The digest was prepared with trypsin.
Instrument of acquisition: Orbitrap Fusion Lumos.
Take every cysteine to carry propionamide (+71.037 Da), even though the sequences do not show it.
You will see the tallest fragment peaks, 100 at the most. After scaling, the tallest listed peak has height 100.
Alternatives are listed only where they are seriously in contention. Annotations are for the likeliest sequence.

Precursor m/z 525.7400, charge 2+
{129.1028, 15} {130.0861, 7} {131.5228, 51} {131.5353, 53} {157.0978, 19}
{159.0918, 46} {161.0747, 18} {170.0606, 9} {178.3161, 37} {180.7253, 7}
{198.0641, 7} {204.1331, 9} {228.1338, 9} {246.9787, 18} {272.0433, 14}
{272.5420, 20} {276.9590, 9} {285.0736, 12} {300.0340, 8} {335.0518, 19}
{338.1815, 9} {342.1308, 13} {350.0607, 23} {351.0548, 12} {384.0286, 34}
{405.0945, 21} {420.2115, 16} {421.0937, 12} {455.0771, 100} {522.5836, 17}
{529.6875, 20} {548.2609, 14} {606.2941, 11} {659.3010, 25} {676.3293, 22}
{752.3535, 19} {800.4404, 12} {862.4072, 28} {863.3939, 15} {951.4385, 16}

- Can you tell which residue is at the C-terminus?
  The residue is lysine (K).

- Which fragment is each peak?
  y2 +GK at 204.1331 | y4 +SE at 420.2115 | y5 +Q at 548.2609 | y6 +Q at 676.3293 | y7 +W at 862.4072 | y1-H2O at 129.1028 | y1-NH3 at 130.0861 | y6-NH3 at 659.3010 | a2 at 161.0747 | Imm-W at 159.0918

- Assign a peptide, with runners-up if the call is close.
  GMWQQSEGK
Confidence: 0.99